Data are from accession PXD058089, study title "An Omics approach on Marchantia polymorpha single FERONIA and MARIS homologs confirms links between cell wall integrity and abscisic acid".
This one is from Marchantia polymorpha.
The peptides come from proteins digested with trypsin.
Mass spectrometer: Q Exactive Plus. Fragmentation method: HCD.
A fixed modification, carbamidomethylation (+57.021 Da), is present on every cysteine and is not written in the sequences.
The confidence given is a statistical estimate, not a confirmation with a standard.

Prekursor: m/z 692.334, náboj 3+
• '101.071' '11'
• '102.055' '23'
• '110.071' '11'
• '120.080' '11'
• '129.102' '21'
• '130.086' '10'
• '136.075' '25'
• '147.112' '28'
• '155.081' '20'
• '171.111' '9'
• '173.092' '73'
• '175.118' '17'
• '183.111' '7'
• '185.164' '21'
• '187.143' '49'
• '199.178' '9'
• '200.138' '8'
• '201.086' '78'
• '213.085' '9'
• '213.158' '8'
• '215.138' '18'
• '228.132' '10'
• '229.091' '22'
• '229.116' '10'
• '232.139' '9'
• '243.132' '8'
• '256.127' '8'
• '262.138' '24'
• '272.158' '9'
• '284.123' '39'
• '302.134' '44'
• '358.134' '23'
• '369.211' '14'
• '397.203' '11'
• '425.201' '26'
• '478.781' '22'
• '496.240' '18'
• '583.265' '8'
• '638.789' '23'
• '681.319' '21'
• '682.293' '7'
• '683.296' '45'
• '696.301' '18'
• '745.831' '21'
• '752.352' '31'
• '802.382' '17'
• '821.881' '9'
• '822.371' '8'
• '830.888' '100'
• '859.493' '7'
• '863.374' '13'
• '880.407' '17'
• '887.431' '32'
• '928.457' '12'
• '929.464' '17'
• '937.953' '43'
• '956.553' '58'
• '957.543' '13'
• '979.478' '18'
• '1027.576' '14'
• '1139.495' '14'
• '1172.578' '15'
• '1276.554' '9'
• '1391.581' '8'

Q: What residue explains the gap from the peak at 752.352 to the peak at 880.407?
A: The gap comes to 128.055. The residue that fits is glutamine (Q), residue mass 128.059.

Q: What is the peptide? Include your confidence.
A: AETIGLVDHCVQAGQAYDK
Probability correct: 99%
Could also be: n/a

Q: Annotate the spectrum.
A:
- 101.071: immonium Q
- 102.055: immonium E
- 110.071: immonium H
- 129.102: y1-H2O
- 130.086: y1-NH3
- 136.075: immonium Y
- 147.112: y1
- 171.111: int. IG
- 173.092: a2
- 185.164: int. LV-CO
- 187.143: int. TI-CO
- 200.138: int. VQ-CO
- 201.086: b2
- 213.158: int. LV
- 215.138: int. TI
- 228.132: int. VQ
- 262.138: y2
- 272.158: int. TIG
- 284.123: b3-H2O
- 302.134: b3
- 397.203: b4-H2O
- 425.201: y3
- 496.240: y4
- 638.789: y11^2
- 681.319: y6
- 696.301: y12^2
- 745.831: y13^2
- 752.352: y7
- 802.382: y14^2
- 821.881: y15-H2O^2
- 822.371: y15-NH3^2
- 830.888: y15^2
- 863.374: y8-NH3
- 880.407: y8
- 887.431: y16^2
- 937.953: y17^2
- 979.478: y9
- 1139.495: y10
- 1276.554: y11
- 1391.581: y12

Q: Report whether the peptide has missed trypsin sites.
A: Zero.

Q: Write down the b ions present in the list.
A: b2 and b3.

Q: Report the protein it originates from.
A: Enoyl-CoA hydratase (Mp_6g05140, A0AAF6BNQ1), residues 279 to 297 (shared; other genes: 1).